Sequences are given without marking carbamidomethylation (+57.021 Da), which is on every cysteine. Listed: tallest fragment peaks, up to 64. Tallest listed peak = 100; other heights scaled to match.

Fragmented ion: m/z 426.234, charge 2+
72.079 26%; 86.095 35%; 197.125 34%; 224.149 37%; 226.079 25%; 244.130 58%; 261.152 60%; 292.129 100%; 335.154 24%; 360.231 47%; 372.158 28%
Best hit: YQLSVNK
Probability: 60%
Other possibilities: YQISVNK [20%]
Fragment assignments (first sequence):
immonium V	72.079
immonium L/I	86.095
y2-NH3	244.130
y2	261.152
b2	292.129
y3	360.231

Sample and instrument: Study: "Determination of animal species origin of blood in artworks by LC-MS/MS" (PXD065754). Recorded for this sample: extract: tryptic peptide digest. Peptides were produced with trypsin as the protease. The measurements were made on timsTOF HT.